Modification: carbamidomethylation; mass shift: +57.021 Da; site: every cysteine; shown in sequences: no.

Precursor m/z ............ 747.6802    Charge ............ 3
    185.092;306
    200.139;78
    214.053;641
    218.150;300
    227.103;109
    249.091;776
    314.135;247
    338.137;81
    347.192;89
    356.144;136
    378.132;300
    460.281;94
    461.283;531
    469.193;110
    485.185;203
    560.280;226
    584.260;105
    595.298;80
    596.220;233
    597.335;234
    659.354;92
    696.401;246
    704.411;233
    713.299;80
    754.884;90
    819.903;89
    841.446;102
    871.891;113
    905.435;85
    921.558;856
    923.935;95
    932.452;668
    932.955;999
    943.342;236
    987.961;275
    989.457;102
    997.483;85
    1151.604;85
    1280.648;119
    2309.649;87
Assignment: TM(+15.99)EPEEEVEDDPKVHLEAK
P(correct): 99%
PTMs: oxidation on M2 | Formula: C94H149N23O38S | From protein: T-box transcription factor TBX3 (TBX3, O15119) | Organism: Homo sapiens | Order not shown by the fragments: T1-M2, P4-E6, E7-V8, P12-K13, A18-K19
Interpreted peaks: 185.092 b2-64, 200.139 y2-18, 218.150 y2, 227.103 int. EP, 249.091 b2, 314.135 b3-64, 338.137 int. EPE-18, 347.192 y3, 356.144 int. EPE, 378.132 b3, 460.281 y4, 461.283 y8^2, 485.185 int. EPEE, 584.260 int. PEEEV, 597.335 y5, 696.401 y6, 704.411 int. PKVHLE, 713.299 int. PEEEVE, 754.884 y13^2, 921.558 y8, 923.935 y16-17^2, 932.452 y16^2, 932.955 y16^2 13C, 987.961 y17-18^2, 1151.604 y10, 1280.648 y11

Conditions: The analysed material came from Homo sapiens. Experimental condition: strain: COLO320. Protein cleavage by trypsin. Fragmentation = HCD.